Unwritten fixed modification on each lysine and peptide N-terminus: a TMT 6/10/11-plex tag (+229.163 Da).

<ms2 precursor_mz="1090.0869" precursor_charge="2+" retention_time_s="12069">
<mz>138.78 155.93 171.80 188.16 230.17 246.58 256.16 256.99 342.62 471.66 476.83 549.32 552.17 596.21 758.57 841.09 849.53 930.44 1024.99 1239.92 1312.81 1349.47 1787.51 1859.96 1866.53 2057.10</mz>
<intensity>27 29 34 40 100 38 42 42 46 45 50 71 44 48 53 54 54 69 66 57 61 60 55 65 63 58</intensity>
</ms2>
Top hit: DVNEQDVLLFIDNIFR 60%; something else 40%
Precursor neutral mass: 2178.159 Da
Peak annotations:
mz,ion
230.17,intact tag
549.32,y4
930.44,b6

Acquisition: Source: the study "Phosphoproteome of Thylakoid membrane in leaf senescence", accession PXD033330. Organism of origin: Arabidopsis thaliana. Recorded for this sample: material: leaf thylakoid membrane; extract: phosphopeptides (Fe3+-NTA IMAC enrichment); fraction: 03. The digest was prepared with trypsin. The mass spectrometer was Q Exactive.